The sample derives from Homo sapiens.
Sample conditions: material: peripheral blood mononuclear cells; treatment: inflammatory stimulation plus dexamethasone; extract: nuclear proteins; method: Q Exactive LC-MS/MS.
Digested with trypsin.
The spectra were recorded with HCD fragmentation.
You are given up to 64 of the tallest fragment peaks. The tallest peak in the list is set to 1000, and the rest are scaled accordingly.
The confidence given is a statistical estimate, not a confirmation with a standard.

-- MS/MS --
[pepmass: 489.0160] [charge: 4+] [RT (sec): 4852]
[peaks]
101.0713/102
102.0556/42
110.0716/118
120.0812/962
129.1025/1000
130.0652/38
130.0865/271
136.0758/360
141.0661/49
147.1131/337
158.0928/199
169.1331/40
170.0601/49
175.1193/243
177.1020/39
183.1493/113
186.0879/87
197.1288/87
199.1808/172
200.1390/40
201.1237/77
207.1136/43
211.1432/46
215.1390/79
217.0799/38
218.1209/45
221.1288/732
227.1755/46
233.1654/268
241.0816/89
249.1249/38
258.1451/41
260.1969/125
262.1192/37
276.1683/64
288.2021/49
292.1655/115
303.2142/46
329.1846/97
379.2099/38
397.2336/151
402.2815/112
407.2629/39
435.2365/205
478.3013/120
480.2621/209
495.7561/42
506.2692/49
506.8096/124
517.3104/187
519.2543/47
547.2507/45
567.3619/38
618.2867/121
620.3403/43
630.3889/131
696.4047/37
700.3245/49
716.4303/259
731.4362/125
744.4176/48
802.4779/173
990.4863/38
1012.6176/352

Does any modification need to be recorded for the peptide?
None to report.

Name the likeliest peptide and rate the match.
* TFNATDYKPIATIDVKR (99%)

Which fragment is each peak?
{"175.1193": "y1", "303.2142": "y2", "402.2815": "y3", "517.3104": "y4", "630.3889": "y5", "731.4362": "y6", "802.4779": "y7", "1012.6176": "y9", "506.8096": "y9²⁺", "249.1249": "b2", "158.0928": "y1-NH3", "221.1288": "a2", "183.1493": "internal PI-CO", "186.0879": "internal NA", "197.1288": "internal TI-H2O", "211.1432": "internal PI", "215.1390": "internal TI", "217.0799": "internal TD", "262.1192": "internal FN", "292.1655": "internal YK", "120.0812": "imm(F)", "136.0758": "imm(Y)"}

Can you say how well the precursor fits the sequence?
The deviation from the calculated m/z of 489.0165 is -0.9 ppm.

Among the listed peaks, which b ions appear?
b2.